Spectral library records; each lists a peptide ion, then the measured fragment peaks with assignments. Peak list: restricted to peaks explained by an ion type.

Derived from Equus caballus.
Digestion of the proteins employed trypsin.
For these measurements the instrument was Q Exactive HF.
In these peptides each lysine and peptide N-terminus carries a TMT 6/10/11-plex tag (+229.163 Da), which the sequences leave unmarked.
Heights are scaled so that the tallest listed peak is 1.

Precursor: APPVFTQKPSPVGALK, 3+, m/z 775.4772
169.133 0.066 [PV-CO internal],
197.128 0.043 [PV internal],
230.170 1.000 [cleaved tag],
273.212 0.410 [a(1)],
294.181 0.066 [PPV internal],
301.207 0.743 [b(1)],
376.275 0.219 [y(1)],
398.260 0.078 [b(2)],
441.249 0.063 [PPVF internal],
489.359 0.103 [y(2)],
560.396 0.059 [y(3)],
594.382 0.061 [b(4)],
617.418 0.240 [y(4)],
664.410 0.236 [b(8)^2+],
675.415 0.163 [y(15)^3+],
677.944 0.075 [y(9)^2+],
716.486 0.042 [y(5)],
741.449 0.045 [b(5)],
756.453 0.050 [b(10)^2+],
792.497 0.072 [y(11)^2+],
813.539 0.267 [y(6)],
866.031 0.088 [y(12)^2+],
866.533 0.105 [y(12)^2+ M+1],
900.571 0.069 [y(7)],
930.561 0.046 [PVFTQK internal],
964.092 0.143 [y(14)^2+],
997.624 0.527 [y(8)],
1012.619 0.386 [y(15)^2+]
Match probability: 99%